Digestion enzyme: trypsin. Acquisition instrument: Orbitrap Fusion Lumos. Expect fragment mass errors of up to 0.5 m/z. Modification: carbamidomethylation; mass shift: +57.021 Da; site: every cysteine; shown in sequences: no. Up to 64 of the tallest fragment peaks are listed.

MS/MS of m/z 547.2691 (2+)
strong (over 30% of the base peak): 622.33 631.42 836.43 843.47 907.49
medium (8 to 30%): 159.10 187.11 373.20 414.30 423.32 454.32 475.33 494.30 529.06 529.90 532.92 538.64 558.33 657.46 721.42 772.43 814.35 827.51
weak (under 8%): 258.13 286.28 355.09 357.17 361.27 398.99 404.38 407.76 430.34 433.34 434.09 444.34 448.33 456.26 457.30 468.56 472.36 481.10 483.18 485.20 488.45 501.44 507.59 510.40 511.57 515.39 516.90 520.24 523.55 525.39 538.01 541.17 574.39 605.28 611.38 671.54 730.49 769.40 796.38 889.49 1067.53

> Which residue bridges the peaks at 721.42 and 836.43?
The interval measures 115.01 and matches aspartate (D), residue mass 115.03.

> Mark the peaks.
y3+ +TM[+15.9949]R (423.32), y4+ +A (494.30), y5+ +Q (622.33), y6+ +V (721.42), y6++ (361.27), y7+ +D (836.43), y8+ +A (907.49), b2+ +SV (187.11), b3+ +A (258.13), b4+ +D (373.20), b5+ +V (472.36), b8+ +QAT (772.43), y5-NH3+ (605.28), y8-H2O+ (889.49), a2+ (159.10), a5+ (444.34), b5-H2O+ or y8++ (454.32), precursor-H2O++ (538.64)

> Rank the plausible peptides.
{"SVADVQATM[+15.9949]R": "very high"}

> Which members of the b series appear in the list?
b2, b3, b4, b5 and b8.

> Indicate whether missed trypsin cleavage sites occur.
Zero.

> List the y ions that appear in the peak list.
y3, y4, y5, y6, y7 and y8.